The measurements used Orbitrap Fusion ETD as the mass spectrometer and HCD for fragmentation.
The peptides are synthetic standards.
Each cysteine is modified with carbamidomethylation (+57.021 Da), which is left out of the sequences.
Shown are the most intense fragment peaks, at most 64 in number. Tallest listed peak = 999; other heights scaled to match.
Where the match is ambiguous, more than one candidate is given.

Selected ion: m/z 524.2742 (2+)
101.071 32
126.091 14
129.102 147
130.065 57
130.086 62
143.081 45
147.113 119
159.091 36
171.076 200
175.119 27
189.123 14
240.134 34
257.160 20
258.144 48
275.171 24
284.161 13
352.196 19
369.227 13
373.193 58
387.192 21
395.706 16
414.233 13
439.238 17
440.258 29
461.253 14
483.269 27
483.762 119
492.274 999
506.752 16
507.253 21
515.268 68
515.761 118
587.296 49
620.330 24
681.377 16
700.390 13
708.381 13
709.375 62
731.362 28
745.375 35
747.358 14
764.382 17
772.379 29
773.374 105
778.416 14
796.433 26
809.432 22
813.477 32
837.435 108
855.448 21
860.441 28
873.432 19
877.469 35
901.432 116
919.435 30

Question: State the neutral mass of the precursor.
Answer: The m/z less the proton mass (1.00728), all multiplied by 2, is 1046.534 Da.

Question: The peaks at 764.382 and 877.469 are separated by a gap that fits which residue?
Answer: Measured gap 113.087 versus residue mass 113.084: a match to leucine or isoleucine (L/I).

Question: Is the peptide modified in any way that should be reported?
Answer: Yes, it has acetylation on the N-terminus and oxidation on M4.

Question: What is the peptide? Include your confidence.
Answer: [+42.0106]-QLRM[+15.9949]WQK
Est. probability: 90%

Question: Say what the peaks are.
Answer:
m/z 101.071: imm Q
m/z 129.102: y1-H2O
m/z 130.086: y1-NH3
m/z 143.081: a1
m/z 147.113: y1
m/z 159.091: imm W
m/z 171.076: b1
m/z 257.160: y2-H2O
m/z 258.144: y2-NH3
m/z 275.171: y2
m/z 284.161: b2
m/z 387.192: b5 2+
m/z 439.238: y6 2+
m/z 440.258: b3
m/z 461.253: y3
m/z 492.274: precursor-CH4SO 2+
m/z 515.268: precursor-H2O 2+
m/z 515.761: precursor-NH3 2+
m/z 587.296: b4
m/z 700.390: y5-CH4SO
m/z 709.375: b5-CH4SO
m/z 745.375: a5
m/z 747.358: y5-NH3
m/z 764.382: y5
m/z 773.374: b5
m/z 813.477: y6-CH4SO
m/z 837.435: b6-CH4SO
m/z 860.441: y6-NH3
m/z 873.432: a6
m/z 877.469: y6
m/z 901.432: b6

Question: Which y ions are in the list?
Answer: y1, y2, y3, y5 and y6.